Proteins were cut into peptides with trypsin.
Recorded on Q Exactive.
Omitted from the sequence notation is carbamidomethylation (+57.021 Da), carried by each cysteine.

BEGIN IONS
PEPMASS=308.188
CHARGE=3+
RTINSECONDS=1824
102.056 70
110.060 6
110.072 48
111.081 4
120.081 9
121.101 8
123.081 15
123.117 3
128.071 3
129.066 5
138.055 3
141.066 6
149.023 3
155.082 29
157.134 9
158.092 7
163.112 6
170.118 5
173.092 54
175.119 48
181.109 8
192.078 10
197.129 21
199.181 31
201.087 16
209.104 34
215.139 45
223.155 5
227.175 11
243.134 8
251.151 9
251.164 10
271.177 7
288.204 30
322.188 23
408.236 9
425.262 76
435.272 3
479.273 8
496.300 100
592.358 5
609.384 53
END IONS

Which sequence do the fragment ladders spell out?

The precursor is at m/z 308.188, its charge is 3+, and its neutral mass is 921.542 Da.

y fragments, read from the C-terminus, starting with one water and one proton (19.018):
y1 175.119: +156.101 = R
y2 288.204: +113.085 = L/I
y3 425.262: +137.058 = H
y4 496.300: +71.038 = A
y5 609.384: +113.084 = L/I
Gap between the last y ion and the whole peptide (MH+): 313.17 = an unread stretch

Combined: [313.17]LAHLR. These steps give only the mass of each gap. Any L could be I.

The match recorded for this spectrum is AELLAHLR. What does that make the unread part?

The gap of 313.17 is AEL, calculated 313.164.
Total: 921.540 Da calculated, 921.542 Da from the precursor.

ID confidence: 99%
Matched peaks:
  102.056 immonium E
  110.072 immonium H
  158.092 y1-NH3
  173.092 a2
  175.119 y1
  181.109 int AH-CO
  199.181 int LL-CO
  201.087 b2
  209.104 int AH
  215.139 int EL-CO
  223.155 int HL-CO
  227.175 int LL
  243.134 int EL
  251.151 int HL
  271.177 y2-NH3
  288.204 y2
  322.188 int LAH
  408.236 y3-NH3
  425.262 y3
  435.272 int LLAH
  479.273 y4-NH3
  496.300 y4
  592.358 y5-NH3
  609.384 y5